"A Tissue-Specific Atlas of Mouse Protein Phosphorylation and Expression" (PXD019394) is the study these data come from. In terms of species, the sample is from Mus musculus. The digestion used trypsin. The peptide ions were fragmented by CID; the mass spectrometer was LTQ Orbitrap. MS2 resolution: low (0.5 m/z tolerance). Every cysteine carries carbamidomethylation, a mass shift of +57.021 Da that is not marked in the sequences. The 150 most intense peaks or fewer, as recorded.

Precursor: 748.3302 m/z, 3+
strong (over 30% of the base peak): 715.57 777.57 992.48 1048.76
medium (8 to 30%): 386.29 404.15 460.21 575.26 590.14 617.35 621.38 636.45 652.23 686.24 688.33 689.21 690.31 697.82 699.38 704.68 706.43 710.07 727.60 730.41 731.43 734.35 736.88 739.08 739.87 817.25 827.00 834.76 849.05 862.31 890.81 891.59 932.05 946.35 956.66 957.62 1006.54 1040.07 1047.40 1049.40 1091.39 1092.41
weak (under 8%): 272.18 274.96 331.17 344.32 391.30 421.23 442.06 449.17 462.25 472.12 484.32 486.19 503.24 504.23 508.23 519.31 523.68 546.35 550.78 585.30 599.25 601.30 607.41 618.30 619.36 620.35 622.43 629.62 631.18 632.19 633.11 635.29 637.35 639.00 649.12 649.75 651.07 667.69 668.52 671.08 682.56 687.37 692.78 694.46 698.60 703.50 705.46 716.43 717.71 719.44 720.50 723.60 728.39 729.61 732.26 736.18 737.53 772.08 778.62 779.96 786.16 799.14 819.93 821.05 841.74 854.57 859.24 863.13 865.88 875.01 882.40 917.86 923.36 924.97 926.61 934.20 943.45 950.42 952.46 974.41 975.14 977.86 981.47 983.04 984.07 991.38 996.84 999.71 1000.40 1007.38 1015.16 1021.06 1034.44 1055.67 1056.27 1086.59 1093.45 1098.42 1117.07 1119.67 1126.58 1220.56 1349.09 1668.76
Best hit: NVS(+79.97)NPSAVMSETEEIDEALK - 0.80 or NVSNPS(+79.97)AVMSETEEIDEALK - 0.20
Protein match: RING finger protein 17 (Rnf17, Q99MV7) | Location: 132-151 | Taxon: Mus musculus | Precursor neutral mass: 2241.969 Da
Fragment ions, taking the likeliest candidate: 331.17 y3; 460.21 y4; 575.26 y5; 652.23 b7-H3PO4; 688.33 y6; 697.82 y12²⁺; 715.57 precursor-H3PO4³⁺; 817.25 y7; 834.76 b15²⁺; 882.40 b9-H3PO4; 932.05 y17²⁺; 946.35 y8; 992.48 b18²⁺; 1006.54 y18-H2O²⁺; 1040.07 b19-H2O²⁺; 1047.40 y9; 1048.76 b19²⁺; 1098.42 b11-H3PO4; 1668.76 b15